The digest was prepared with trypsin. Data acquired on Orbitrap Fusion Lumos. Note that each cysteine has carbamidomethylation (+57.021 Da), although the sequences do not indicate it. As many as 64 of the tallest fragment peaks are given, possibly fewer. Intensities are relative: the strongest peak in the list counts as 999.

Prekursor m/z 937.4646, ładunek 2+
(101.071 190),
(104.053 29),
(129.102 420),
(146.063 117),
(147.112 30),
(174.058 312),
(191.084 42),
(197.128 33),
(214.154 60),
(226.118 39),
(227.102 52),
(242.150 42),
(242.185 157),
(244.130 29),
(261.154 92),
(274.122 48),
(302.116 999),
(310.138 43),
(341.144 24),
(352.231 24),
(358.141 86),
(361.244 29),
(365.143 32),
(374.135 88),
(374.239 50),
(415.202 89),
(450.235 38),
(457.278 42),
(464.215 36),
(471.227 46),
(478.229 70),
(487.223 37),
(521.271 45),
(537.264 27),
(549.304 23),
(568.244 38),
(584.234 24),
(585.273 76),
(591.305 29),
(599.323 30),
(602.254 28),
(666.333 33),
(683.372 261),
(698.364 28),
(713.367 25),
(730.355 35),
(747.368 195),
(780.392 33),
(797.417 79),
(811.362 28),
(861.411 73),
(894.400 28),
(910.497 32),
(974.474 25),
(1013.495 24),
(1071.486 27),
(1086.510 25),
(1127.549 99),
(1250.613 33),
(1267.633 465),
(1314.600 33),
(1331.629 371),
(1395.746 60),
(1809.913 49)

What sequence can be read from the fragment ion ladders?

For the precursor at m/z 937.4646 in charge state 2+, the neutral mass is 1872.915 Da.

y ladder, starting at 19.018 for water plus a proton, read from the C-terminus:
y1 147.112: +128.094 = K
y2 261.154: +114.042 = N
y3 374.239: +113.085 = L/I
y4 521.271: +147.032 = M(+15.99)
y6 747.368: +226.097 = a gap consistent with E + P
y7 861.411: +114.043 = N
y(n) 1331.629: +470.218 = residues not identified by this step
Gap from the last y ion to MH+: 542.29 = residues not identified by this step

b ladder, starting at 1.007 for a proton, read from the N-terminus:
b1 174.058: +173.051 = M with the terminal +42.01
b2 302.116: +128.058 = Q
b3 415.202: +113.086 = L/I
b(n) 1127.549: +712.347 = residues not identified by this step

Between the cleavages of b 415.202 and y 1331.629, by the precursor mass: 128.10 = K

What the steps support is [Acetyl]-MQLK{470.218}N{226.097}M[Oxidation]LNK; they leave the rest open. Leu and Ile weigh the same, so both are written L.

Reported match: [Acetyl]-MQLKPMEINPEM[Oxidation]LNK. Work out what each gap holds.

- PMEI: calculated 470.220, observed 470.218
- PE: calculated 226.095, observed 226.097
Calculated mass 1872.915 Da; observed 1872.915 Da.

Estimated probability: 0.99
Ion assignments: {"y1": 147.11, "y2": 261.15, "y3": 374.24, "y4": 521.27, "y6": 747.37, "y7": 861.41, "y11": 1331.63, "y12 2+": 730.36, "b1": 174.06, "b2": 302.12, "b3": 415.20, "b9": 1127.55, "y1-H2O": 129.10, "y2-NH3": 244.13, "y4-CH4SO": 457.28, "y6-CH4SO": 683.37, "y7-CH4SO": 797.42, "y8-CH4SO": 910.50, "y9-NH3": 1086.51, "y11-CH4SO": 1267.63, "y11-NH3": 1314.60, "y12-CH4SO 2+": 698.36, "a1": 146.06, "a2": 274.12, "internal QL-CO": 214.15, "internal PE": 227.10, "internal QL": 242.15, "internal LK": 242.19, "internal NPE": 341.14, "internal PME": 358.14, "internal PEM[Oxidation]": 374.14, "internal PMEI": 471.23, "internal PEM[Oxidation]L": 487.22, "immonium Q": 101.07, "immonium M": 104.05}